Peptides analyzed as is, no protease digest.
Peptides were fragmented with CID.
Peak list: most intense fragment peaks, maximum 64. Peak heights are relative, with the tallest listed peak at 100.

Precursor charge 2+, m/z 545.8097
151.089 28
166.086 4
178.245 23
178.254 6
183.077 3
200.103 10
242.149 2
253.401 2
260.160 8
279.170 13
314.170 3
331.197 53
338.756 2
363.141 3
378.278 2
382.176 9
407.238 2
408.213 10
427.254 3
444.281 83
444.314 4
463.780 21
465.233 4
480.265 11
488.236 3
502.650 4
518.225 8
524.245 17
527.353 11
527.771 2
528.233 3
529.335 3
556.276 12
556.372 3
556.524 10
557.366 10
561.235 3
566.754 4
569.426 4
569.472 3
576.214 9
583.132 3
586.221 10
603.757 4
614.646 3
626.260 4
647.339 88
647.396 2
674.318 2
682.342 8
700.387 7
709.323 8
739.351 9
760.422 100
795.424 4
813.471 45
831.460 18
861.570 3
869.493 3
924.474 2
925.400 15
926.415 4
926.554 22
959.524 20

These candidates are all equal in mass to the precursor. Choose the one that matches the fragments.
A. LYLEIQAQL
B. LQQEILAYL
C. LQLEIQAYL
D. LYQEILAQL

D
Matched b and y ions: 5 for A, 2 for B, 2 for C and 8 for D.

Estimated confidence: 99%
Assigned peaks:
| m/z | ion |
|---|---|
| 260.16 | y_2 +QL |
| 331.20 | y_3 +A |
| 444.28 | y_4 +L |
| 557.37 | y_5 +I |
| 647.34 | b_5 |
| 760.42 | b_6 +L |
| 831.46 | b_7 +A |
| 959.52 | b_8 +Q |
| 242.15 | y_2-H2O |
| 314.17 | y_3-NH3 |
| 427.25 | y_4-NH3 |
| 200.10 | internal AQ |